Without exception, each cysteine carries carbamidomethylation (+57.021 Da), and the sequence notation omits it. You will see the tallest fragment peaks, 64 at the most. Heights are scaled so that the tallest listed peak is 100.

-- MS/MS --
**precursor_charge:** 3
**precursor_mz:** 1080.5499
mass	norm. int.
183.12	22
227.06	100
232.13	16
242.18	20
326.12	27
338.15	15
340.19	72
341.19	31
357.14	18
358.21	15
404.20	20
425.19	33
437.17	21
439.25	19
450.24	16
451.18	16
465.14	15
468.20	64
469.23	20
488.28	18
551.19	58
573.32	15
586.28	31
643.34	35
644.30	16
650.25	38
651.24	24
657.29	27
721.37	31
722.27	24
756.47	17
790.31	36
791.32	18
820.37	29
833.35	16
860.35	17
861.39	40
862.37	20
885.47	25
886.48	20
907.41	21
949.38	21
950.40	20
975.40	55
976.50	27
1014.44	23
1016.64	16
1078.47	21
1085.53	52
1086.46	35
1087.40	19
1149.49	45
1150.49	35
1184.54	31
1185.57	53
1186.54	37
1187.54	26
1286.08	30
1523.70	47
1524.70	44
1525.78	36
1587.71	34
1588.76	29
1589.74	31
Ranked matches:
#1 DPIVFAM(+15.99)ANPIPEIQPELVAEEVAVM(+15.99)ATGR 99%
Modified residues: oxidation on M7 and oxidation on M26
Calculated monoisotopic mass: 3238.6254 Da
Precursor error: +0.8 ppm
Explained intensity: 43%
Cleavages seen: 17 of 29
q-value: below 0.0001
From protein: Malate dehydrogenase (Oxaloacetate decarboxylating) (Tery_3983, Q10XL6)
Measured neutral mass: 3238.628 Da
Peak labels:
232.13  y2
326.12  b3
404.20  y4
425.19  b4
488.28  b9++
551.19  y5
643.34  b6
644.30  b6 isotope
650.25  y6
721.37  y7
790.31  b7
791.32  b7 isotope
820.37  y8
833.35  a8
861.39  b8
862.37  b8 isotope
949.38  y9
975.40  b9
976.50  b9 isotope
1078.47  y10
1149.49  y11
1150.49  y11 isotope
1185.57  b11
1186.54  b11 isotope
1587.71  y15
1588.76  y15 isotope

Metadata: organism=Trichodesmium erythraeum IMS101. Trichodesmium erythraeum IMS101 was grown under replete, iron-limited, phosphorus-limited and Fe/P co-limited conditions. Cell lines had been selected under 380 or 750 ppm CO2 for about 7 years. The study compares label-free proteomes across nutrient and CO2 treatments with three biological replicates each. Conditions of this sample: strain: IMS101. The enzyme used for digestion was trypsin. Run on Orbitrap Fusion. Fragment tolerance: 0.5 m/z.